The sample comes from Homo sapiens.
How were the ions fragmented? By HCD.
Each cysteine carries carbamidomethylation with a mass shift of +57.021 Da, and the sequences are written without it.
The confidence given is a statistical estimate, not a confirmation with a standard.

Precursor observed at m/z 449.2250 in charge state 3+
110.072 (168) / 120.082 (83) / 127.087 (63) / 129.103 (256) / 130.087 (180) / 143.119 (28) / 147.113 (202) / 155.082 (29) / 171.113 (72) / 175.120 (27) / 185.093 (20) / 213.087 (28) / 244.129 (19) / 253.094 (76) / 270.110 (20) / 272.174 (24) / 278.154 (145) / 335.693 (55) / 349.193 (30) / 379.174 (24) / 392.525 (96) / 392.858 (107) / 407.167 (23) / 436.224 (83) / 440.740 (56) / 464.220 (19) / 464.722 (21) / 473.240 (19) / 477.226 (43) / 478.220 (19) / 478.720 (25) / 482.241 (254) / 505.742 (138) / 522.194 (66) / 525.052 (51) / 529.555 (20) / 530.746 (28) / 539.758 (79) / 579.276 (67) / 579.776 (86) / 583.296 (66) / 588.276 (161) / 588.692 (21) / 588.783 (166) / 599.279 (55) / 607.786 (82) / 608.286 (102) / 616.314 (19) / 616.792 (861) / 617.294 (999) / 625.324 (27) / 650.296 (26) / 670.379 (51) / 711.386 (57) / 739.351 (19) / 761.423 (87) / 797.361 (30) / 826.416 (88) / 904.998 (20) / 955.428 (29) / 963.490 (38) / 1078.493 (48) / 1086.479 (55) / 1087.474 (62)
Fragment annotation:
| m/z | ion |
|---|---|
| 617.294 | y11++ isotope |
| 616.792 | y11++ |
| 129.103 | y1-H2O |
| 482.241 | y8++ |
| 147.113 | y1 |
| 130.087 | y1-NH3 |
| 110.072 | Imm-H |
| 588.783 | y10++ isotope |
| 588.276 | y10++ |
| 278.154 | y2 |
| 392.858 | y10+++ isotope |
| 608.286 | y11-NH3++ |
| 392.525 | y10+++ |
| 826.416 | y7 |
| 579.776 | y10-NH3++ |
| 120.082 | Imm-F |
| 436.224 | y4 |
| 607.786 | y11-H2O++ |
| 539.758 | y9++ |
| 253.094 | internal DH |
| 171.113 | b2 |
| 579.276 | y10-H2O++ |
| 583.296 | y5 |
| 127.087 | internal GP-CO |
| 711.386 | y6 |
| 1078.493 | y9 |
| 963.490 | y8 |
| 349.193 | y3 |
| 155.082 | internal GP |
| 143.119 | a2 |
| 213.087 | internal PD |
| 530.746 | y9-H2O++ |
| 407.167 | internal GPDH |
| 270.110 | internal GPD |
| 185.093 | internal PD-CO |
| 244.129 | internal DK |
| 473.240 | y8-H2O++ |
Top hit: IGPDHDKFSAMK
Conf.: very high
Next best: nothing close
PTMs: none; Mass error: +2.6 ppm; From protein: Glucosidase 2 subunit beta (PRKCSH, P14314); Protein positions: 453-464; Measured neutral mass: 1344.653 Da